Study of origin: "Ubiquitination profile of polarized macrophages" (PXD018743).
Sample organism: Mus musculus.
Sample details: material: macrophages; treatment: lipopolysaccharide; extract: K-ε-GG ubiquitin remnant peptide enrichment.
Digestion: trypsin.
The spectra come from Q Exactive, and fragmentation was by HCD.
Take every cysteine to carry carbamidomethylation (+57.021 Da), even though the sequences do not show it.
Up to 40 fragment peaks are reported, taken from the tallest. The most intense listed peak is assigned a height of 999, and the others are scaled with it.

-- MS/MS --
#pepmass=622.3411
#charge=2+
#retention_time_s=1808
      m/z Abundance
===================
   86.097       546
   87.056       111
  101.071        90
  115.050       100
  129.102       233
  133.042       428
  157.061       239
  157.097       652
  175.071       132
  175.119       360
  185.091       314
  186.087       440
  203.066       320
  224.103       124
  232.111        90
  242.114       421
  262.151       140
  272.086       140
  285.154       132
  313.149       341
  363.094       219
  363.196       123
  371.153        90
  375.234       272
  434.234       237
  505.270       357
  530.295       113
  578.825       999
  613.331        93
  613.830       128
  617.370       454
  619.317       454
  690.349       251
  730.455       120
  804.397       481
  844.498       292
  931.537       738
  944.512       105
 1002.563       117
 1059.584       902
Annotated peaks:
m/z 86.097: immonium L/I
m/z 87.056: immonium N
m/z 157.097: a2
m/z 175.119: y1
m/z 185.091: b2
m/z 224.103: b3-H2O
m/z 242.114: b3
m/z 262.151: y2
m/z 285.154: a4
m/z 313.149: b4
m/z 375.234: y3
m/z 530.295: y9(2+)
m/z 578.825: y10(2+)
m/z 613.331: parent-H2O(2+)
m/z 613.830: parent-NH3(2+)
m/z 617.370: y4
m/z 730.455: y5
m/z 844.498: y6
m/z 931.537: y7
m/z 1002.563: y8
m/z 1059.584: y9
Sequence: SPGASNLK(gg)ISR
Match confidence: 99%
Other contenders: none
Theoretical neutral mass: 1242.6680 Da | Cleavages seen: 10 of 10 | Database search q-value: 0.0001 | Organism: Mus musculus | Neutral mass: 1242.668 Da